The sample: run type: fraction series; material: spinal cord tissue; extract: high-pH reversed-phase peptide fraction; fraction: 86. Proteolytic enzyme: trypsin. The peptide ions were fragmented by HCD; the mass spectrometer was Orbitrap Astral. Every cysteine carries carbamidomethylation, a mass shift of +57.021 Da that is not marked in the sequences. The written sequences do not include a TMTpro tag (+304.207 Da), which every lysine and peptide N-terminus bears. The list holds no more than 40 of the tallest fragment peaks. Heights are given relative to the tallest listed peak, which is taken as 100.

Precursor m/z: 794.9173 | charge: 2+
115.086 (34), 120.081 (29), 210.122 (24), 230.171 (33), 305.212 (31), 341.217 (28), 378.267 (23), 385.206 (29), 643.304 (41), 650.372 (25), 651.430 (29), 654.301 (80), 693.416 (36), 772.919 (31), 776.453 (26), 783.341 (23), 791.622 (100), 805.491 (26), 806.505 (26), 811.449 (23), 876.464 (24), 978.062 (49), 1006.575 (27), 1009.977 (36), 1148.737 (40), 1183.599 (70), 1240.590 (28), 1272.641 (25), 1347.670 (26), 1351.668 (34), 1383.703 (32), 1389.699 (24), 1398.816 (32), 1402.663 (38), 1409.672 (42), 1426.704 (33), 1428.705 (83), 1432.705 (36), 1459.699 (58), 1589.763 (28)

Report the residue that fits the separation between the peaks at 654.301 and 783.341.
Gap 129.040: glutamate (E), residue mass 129.043.

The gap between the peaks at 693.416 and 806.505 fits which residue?
The difference is 113.089, which corresponds to leucine or isoleucine (L/I), residue mass 113.084.

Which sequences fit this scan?
TSSLLEACTFR - 99%

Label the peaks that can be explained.
imm(F) (120.08), a1 (378.27), y5 (654.30), b4 (693.42), y6 (783.34), b5 (806.51), b7 (1006.58), y10 (1183.60)

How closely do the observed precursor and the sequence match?
That is an error of -3.2 ppm, since the calculated m/z is 794.9198.

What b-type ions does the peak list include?
b4, b5 and b7.

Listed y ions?
y5, y6 and y10.